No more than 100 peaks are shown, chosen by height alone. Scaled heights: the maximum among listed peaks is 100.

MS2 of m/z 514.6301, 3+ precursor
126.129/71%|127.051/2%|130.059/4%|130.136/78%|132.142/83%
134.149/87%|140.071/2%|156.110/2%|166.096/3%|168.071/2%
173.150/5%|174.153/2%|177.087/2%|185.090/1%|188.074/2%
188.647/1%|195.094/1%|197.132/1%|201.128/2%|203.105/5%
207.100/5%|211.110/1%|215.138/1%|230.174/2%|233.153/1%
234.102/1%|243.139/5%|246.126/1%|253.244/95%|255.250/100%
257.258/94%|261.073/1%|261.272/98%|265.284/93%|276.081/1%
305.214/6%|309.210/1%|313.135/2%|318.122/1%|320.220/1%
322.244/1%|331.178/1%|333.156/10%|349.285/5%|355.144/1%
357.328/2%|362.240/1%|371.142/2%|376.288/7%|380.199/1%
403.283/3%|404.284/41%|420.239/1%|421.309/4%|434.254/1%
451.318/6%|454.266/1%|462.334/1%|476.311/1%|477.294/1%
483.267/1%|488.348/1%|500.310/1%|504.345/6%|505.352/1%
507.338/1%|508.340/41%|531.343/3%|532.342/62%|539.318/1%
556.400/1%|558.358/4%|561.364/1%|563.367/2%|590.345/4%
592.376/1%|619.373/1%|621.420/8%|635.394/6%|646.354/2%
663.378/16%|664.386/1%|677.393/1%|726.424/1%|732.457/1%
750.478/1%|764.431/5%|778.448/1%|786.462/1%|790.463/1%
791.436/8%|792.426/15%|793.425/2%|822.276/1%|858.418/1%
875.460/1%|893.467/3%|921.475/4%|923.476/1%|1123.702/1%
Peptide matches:
1. (+304.21)-VQMEELGK(+304.21) | 99%
PTMs: a TMTpro tag on the N-terminus and a TMTpro tag on K8
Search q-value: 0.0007
Measured neutral mass: 1540.868 Da
Residues the ladder does not order: none
Peak annotations:
451.318: y1+
508.340: y2+
621.420: y3+
750.478: y4+
404.284: b1+
532.342: b2+
663.378: b3+
792.426: b4+
921.475: b5+
732.457: y4-H2O+
646.354: b3-NH3+
376.288: a1+
504.345: a2+
635.394: a3+
764.431: a4+
893.467: a5+
305.214: intact tag
126.129: tag reporter
130.136: tag reporter
132.142: tag reporter
134.149: tag reporter
505.352: a2+ 13C
664.386: b3+ 13C
793.425: b4+ 13C

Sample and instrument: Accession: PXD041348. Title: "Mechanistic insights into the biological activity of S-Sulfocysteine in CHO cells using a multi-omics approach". Sample origin: Cricetulus griseus. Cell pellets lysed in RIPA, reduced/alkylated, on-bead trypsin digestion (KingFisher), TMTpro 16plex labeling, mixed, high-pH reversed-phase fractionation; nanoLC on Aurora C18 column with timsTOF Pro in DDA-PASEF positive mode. Experimental condition: run type: fraction series; strain: CHO-K1 GS; material: cells; extract: tryptic peptides, high pH reversed-phase fraction; fraction: fraction 2. The peptides come from proteins digested with trypsin. Instrument for these spectra: timsTOF Pro.